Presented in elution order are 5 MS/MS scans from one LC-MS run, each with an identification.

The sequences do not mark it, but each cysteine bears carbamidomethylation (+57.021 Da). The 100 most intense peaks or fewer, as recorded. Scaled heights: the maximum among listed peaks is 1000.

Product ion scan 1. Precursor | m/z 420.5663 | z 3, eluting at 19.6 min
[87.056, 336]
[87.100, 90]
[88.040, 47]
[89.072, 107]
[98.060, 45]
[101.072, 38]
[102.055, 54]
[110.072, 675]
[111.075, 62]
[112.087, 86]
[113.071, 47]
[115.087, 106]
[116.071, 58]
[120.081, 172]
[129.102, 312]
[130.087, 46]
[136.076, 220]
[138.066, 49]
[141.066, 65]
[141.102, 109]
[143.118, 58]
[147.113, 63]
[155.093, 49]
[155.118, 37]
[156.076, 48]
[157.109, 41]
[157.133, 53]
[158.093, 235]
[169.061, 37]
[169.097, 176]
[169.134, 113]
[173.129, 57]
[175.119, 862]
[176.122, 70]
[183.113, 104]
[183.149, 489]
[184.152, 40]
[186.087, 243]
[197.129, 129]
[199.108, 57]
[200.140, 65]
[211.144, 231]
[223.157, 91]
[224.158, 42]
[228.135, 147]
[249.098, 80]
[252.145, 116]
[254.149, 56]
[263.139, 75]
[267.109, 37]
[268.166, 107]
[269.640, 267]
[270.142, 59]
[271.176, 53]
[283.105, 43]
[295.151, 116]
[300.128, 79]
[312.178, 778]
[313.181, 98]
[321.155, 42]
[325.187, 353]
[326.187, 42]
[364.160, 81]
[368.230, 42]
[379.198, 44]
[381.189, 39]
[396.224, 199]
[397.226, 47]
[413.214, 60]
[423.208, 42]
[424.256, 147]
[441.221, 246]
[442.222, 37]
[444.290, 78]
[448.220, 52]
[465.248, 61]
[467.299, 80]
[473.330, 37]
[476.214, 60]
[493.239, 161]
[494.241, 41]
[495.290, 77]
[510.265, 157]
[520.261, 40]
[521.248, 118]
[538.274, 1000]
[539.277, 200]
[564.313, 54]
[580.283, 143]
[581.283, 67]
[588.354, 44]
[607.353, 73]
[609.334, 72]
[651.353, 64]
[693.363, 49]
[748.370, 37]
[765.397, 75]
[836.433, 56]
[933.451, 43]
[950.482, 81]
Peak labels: 87.06 [immonium N] | 102.06 [immonium E] | 110.07 [immonium H] | 111.08 [immonium H iso1] | 112.09 [immonium R-NH3] | 157.11 [y1-H2O] | 158.09 [y1-NH3] | 169.13 [a2] | 175.12 [y1] | 176.12 [y1 iso1] | 183.15 [int PL-CO] | 184.15 [int PL-CO iso1] | 186.09 [int NA] | 197.13 [b2] | 211.14 [int PL] | 228.14 [int LN] | 249.10 [int EH-H2O] | 267.11 [int EH] | 269.64 [y4 2+] | 270.14 [y4 2+ iso1] | 295.15 [y2-NH3] | 300.13 [int NAN] | 312.18 [y2] | 313.18 [y2 iso1] | 325.19 [int PLN] | 326.19 [int PLN iso1] | 364.16 [int PEH] | 396.22 [int PLNA] | 397.23 [int PLNA iso1] | 413.21 [int LNAN] | 423.21 [y3-H2O] | 424.26 [b4] | 441.22 [y3] | 442.22 [y3 iso1] | 495.29 [b5] | 510.27 [int PLNAN] | 520.26 [y4-H2O] | 521.25 [y4-NH3] | 538.27 [y4] | 539.28 [y4 iso1] | 609.33 [b6] | 651.35 [y5] | 748.37 [y6-NH3] | 765.40 [y6] | 836.43 [y7] | 933.45 [y8-NH3] | 950.48 [y8]
Rank 1: VPLNANIPEHR, confident, 99%
Modified residues: none | Explained intensity: 68% | Stretches of unproven order: V1-P2
Likely interfering peptide: AKPAVPLGANYR [z=3] - 200.14 [b2] | 368.23 [b4] | 467.30 [b5] | 580.28 [y5] | 693.36 [y6]

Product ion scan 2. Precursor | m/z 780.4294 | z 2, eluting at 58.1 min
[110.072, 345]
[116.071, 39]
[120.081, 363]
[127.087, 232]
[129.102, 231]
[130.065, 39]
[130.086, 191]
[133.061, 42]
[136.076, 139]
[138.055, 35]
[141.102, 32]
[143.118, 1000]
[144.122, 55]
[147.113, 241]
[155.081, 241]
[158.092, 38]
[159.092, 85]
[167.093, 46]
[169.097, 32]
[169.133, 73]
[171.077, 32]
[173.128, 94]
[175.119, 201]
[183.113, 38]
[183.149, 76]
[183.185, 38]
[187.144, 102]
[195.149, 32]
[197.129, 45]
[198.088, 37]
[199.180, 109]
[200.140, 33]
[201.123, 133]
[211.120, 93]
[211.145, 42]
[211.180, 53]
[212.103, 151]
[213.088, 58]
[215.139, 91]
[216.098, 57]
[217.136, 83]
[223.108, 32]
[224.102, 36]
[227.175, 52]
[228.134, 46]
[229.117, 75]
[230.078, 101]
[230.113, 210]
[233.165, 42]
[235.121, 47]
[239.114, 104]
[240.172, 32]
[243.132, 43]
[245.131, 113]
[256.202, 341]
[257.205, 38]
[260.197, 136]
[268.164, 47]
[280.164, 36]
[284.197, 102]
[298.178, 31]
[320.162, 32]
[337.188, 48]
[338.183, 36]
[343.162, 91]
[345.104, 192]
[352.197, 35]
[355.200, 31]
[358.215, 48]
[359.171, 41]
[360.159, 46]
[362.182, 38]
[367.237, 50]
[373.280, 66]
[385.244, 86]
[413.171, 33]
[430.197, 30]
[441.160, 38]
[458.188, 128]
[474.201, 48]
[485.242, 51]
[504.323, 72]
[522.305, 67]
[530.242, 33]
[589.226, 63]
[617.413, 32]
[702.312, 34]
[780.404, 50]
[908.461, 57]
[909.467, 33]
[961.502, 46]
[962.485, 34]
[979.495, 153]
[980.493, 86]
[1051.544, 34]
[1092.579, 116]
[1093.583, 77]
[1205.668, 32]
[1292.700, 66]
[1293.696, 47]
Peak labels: 127.09 [a2] | 136.08 [immonium Y] | 155.08 [b2] | 158.09 [y1-NH3] | 175.12 [y1] | 240.17 [a3] | 268.16 [b3] | 337.19 [b4-H2O] | 338.18 [y2] | 355.20 [b4] | 908.46 [y7] | 909.47 [y7 iso1] | 979.50 [y8] | 980.49 [y8 iso1] | 1092.58 [y9] | 1093.58 [y9 iso1] | 1205.67 [y10] | 1292.70 [y11] | 1293.70 [y11 iso1]
Rank 1: GPLSLLAQSQNLYR, confident, 99%
Modified residues: none | Explained intensity: 19% | Stretches of unproven order: G1-P2, Q8-L12

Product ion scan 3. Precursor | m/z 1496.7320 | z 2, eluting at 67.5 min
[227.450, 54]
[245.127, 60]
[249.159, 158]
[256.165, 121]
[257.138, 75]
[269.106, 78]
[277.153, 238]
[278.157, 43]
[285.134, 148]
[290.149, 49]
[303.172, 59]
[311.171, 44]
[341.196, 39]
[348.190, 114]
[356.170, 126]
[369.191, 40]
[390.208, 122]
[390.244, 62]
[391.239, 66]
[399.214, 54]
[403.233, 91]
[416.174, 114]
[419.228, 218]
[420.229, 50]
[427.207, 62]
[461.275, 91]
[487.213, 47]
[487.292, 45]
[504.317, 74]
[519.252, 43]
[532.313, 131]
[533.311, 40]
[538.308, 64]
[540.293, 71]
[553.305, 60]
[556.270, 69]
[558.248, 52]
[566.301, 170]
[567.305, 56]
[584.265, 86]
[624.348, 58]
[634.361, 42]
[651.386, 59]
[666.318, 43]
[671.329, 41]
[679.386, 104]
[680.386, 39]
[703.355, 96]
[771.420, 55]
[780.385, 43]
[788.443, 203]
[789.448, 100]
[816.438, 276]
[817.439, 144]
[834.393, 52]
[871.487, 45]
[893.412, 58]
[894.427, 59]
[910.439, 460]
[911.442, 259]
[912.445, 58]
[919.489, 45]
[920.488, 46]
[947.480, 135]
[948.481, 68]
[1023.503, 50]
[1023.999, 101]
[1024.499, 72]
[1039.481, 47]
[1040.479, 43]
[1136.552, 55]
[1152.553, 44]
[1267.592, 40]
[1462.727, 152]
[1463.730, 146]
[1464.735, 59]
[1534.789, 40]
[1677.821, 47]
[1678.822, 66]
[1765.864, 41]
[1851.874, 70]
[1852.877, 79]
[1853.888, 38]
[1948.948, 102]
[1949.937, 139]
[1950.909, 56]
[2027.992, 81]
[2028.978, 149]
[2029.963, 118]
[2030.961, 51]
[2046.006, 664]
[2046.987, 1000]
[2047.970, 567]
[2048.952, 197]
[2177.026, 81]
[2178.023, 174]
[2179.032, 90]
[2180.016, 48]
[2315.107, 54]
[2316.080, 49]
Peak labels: 245.13 [int PF] | 249.16 [a2] | 256.17 [int IAA] | 257.14 [int FH-CO] | 269.11 [int HM] | 277.15 [b2] | 278.16 [b2 iso1] | 285.13 [int FH] | 290.15 [int AAF] | 303.17 [y3] | 311.17 [int PVN] | 348.19 [int YIA] | 356.17 [int AFH] | 390.21 [y4] | 390.24 [b3] | 403.23 [int IAAF] | 416.17 [int FHM] | 419.23 [int YIAA] | 420.23 [int YIAA iso1] | 427.21 [int AAFH] | 461.28 [b4] | 487.21 [int AFHM] | 504.32 [a5] | 519.25 [y5] | 532.31 [b5] | 533.31 [b5 iso1] | 651.39 [a6] | 666.32 [y6] | 679.39 [b6] | 680.39 [b6 iso1] | 788.44 [a7] | 789.45 [a7 iso1] | 816.44 [b7] | 817.44 [b7 iso1] | 893.41 [y8-NH3] | 910.44 [y8] | 911.44 [y8 iso1] | 912.45 [y8 iso2] | 919.49 [a8] | 920.49 [a8 iso1] | 947.48 [b8] | 948.48 [b8 iso1] | 1023.50 [y20 2+] | 1024.00 [y20 2+ iso1] | 1024.50 [y20 2+ iso2] | 1039.48 [y9] | 1040.48 [y9 iso1] | 1152.55 [y10] | 1462.73 [y13] | 1463.73 [y13 iso1] | 1464.74 [y13 iso2] | 1677.82 [y16] | 1678.82 [y16 iso1] | 1851.87 [y18] | 1852.88 [y18 iso1] | 1853.89 [y18 iso2] | 1948.95 [y19] | 1949.94 [y19 iso1] | 2027.99 [y20-H2O] | 2028.98 [y20-NH3] | 2046.01 [y20] | 2177.03 [y21] | 2178.02 [y21 iso1] | 2179.03 [y21 iso2]
Rank 1: LYIAAFHMPPSSGSAPVNLEPFFESAGR, confident, 99%
Modified residues: none | Explained intensity: 65% | Stretches of unproven order: L1-Y2, G13-A15, P16-N18, P21-F22, A26-R28

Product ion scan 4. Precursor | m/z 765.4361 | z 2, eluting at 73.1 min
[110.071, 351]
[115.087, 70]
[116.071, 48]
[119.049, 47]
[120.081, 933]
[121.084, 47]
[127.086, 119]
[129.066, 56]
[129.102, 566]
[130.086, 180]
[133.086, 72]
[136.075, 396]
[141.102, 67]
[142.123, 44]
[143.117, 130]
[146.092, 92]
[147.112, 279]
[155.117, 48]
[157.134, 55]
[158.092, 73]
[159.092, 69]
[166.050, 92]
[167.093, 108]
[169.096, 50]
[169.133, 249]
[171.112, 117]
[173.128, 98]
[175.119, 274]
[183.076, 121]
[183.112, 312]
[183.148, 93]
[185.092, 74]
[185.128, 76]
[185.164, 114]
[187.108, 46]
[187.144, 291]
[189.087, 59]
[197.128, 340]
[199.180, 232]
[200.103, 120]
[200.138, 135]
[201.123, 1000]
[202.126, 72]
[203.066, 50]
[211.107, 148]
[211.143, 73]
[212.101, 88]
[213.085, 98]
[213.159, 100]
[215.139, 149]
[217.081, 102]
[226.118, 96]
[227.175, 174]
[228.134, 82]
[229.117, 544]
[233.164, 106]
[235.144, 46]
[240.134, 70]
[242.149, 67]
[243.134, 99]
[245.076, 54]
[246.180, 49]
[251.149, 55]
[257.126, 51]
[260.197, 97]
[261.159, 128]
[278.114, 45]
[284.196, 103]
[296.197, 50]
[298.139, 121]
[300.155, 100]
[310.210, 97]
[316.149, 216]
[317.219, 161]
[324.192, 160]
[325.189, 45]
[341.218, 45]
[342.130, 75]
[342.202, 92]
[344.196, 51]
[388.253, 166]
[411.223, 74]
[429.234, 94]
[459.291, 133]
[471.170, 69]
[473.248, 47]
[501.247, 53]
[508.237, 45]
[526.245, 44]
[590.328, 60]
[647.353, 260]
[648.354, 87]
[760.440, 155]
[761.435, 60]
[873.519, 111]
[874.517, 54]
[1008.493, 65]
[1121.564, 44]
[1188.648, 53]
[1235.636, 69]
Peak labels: 129.10 [y1-H2O] | 130.09 [y1-NH3] | 147.11 [y1] | 200.10 [int AAG] | 201.12 [a2] | 202.13 [a2 iso1] | 211.11 [b2-H2O] | 229.12 [b2] | 242.15 [int AGL] | 260.20 [y2] | 284.20 [int LLG] | 298.14 [int LSD-H2O] | 316.15 [int LSD] | 317.22 [y3] | 324.19 [b3-H2O] | 342.20 [b3] | 388.25 [y4] | 411.22 [b4-H2O] | 429.23 [b4] | 459.29 [y5] | 526.25 [b5-H2O] | 590.33 [y6] | 647.35 [y7] | 648.35 [y7 iso1] | 760.44 [y8] | 873.52 [y9] | 874.52 [y9 iso1] | 1188.65 [y12]
Rank 1: EVLSDILLGMAAGLK, confident, 99%
Modified residues: none | Explained intensity: 39% | Stretches of unproven order: E1-V2, D5-I6

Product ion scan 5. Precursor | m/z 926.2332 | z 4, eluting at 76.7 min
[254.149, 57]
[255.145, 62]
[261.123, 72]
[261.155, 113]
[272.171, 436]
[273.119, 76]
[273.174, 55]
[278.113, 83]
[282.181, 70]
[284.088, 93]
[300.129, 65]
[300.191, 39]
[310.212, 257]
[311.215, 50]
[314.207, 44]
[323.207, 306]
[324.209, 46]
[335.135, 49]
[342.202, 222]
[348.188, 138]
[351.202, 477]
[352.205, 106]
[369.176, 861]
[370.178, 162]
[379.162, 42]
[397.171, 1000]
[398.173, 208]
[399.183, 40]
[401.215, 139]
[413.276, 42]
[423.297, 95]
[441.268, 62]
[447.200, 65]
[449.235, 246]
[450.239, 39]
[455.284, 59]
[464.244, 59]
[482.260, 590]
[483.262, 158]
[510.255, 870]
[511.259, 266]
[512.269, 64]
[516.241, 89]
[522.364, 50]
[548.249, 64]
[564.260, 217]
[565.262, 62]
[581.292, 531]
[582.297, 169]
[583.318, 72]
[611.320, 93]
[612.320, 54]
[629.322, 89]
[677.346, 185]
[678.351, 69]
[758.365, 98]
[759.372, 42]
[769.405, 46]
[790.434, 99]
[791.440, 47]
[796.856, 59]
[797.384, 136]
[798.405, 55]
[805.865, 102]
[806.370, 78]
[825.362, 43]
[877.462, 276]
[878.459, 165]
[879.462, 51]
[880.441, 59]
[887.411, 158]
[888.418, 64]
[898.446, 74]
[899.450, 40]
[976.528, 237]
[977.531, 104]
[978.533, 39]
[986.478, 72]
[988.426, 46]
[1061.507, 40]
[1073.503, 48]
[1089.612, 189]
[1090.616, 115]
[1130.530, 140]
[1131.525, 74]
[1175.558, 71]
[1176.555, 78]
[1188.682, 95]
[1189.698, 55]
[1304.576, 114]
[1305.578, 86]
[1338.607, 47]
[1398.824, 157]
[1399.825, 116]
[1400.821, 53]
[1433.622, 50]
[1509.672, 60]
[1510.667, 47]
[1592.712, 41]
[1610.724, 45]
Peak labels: 254.15 [int PGV] | 261.16 [y2] | 273.12 [int GNT] | 282.18 [int AIP] | 284.09 [b3] | 300.19 [int IVS] | 310.21 [int PLV] | 311.22 [int PLV iso1] | 314.21 [int SLL] | 335.14 [int NYG] | 342.20 [int DLI] | 348.19 [y3] | 351.20 [int PPGV] | 352.21 [int PPGV iso1] | 369.18 [a4] | 370.18 [a4 iso1] | 379.16 [b4-H2O] | 397.17 [b4] | 398.17 [b4 iso1] | 413.28 [int IVSL] | 423.30 [int PLVI] | 447.20 [int PYW] | 449.24 [y4] | 450.24 [y4 iso1] | 482.26 [a5] | 483.26 [a5 iso1] | 510.26 [b5] | 511.26 [b5 iso1] | 522.36 [int PLVIV] | 548.25 [int PYWT] | 564.26 [y5] | 565.26 [y5 iso1] | 581.29 [b6] | 582.30 [b6 iso1] | 611.32 [int PPGVPY] | 612.32 [int PPGVPY iso1] | 677.35 [y6] | 678.35 [y6 iso1] | 790.43 [y7] | 791.44 [y7 iso1] | 877.46 [y8] | 878.46 [y8 iso1] | 879.46 [y8 iso2] | 976.53 [y9] | 977.53 [y9 iso1] | 978.53 [y9 iso2] | 1089.61 [y10] | 1090.62 [y10 iso1] | 1188.68 [y11] | 1398.82 [y13] | 1399.83 [y13 iso1] | 1400.82 [y13 iso2]
Rank 1: (-17.03)-QGDLIAIPPGVPYWTYNYGNTPLVIVSLLDTSNK, probable, 90%
Modified residues: cyclisation to pyroglutamate on the N-terminus | Explained intensity: 71% | Stretches of unproven order: Q1-D3, I7-T21, P22-L23, N33-K34

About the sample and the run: The sample was digested using trypsin. For these spectra the fragmentation method was HCD.